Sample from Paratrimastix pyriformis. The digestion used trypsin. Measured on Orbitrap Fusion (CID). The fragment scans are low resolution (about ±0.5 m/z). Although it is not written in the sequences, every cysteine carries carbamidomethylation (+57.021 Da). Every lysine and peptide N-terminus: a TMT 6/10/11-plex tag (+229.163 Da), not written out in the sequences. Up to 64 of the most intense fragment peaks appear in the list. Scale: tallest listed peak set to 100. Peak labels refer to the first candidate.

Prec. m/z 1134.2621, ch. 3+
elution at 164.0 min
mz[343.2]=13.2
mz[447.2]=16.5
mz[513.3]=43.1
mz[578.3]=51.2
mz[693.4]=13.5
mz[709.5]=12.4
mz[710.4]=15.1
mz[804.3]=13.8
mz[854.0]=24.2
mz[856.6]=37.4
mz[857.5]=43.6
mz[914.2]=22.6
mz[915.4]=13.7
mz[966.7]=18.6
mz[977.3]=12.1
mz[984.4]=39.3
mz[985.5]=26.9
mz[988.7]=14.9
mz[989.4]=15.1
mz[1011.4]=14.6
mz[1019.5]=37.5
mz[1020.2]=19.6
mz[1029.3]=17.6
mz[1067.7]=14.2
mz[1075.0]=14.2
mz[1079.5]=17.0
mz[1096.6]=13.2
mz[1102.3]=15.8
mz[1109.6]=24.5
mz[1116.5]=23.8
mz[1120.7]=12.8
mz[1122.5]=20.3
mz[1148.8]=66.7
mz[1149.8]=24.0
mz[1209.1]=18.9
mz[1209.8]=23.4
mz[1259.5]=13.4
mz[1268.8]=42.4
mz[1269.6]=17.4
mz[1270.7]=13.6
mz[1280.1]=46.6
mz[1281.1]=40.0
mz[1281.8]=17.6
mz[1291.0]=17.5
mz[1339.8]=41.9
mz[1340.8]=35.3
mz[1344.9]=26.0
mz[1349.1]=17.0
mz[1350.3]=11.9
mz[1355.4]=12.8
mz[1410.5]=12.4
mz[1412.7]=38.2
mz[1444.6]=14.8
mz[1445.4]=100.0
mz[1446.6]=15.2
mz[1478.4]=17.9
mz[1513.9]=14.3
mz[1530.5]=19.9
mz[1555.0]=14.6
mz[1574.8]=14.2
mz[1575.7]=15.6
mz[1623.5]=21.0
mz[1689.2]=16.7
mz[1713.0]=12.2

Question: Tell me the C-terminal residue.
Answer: K = lysine.

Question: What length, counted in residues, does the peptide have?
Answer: It contains 25 residues.

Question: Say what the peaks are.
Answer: y2 +AK at 447.2, y3 +M at 578.3, y4 +D at 693.4, y6 +YQ at 984.4, y8 +HF at 1268.8, y9 +A at 1339.8, y12 +PYL at 1713.0, y13 2+ +N at 914.2, y15 2+ +TE at 1029.3, y22 2+ at 1444.6, b1 +L at 343.2, b3 +GL at 513.3, b5 +PV at 709.5, b6 +F at 856.6, b7 +Y at 1019.5, b8 +E at 1148.8, b10 +PV at 1344.9, b12 +TE at 1574.8, b19 2+ at 1209.1, b20 2+ +Y at 1291.0, b22 2+ +QD at 1412.7, b20-H2O 2+ at 1281.8, a8 at 1120.7, y15-H2O 2+ or y24 3+ at 1020.2, y6 isotope at 985.5, b8 isotope at 1149.8, y8 isotope at 1269.6, y9 isotope at 1340.8, b12 isotope at 1575.7

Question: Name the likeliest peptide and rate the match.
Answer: LGLPVFYEPVTENPYLAHFYQDMAK
Confidence in the match: almost certain, 99%

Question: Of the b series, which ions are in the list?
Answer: b1, b3, b5, b6, b7, b8, b10, b12, b19, b20 and b22.

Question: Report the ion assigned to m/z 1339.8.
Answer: For m/z 1339.8, the assignment is y9: the last 9 residues (AHFYQDMAK), charge 1+.

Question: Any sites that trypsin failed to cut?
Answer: Missed cleavages: none.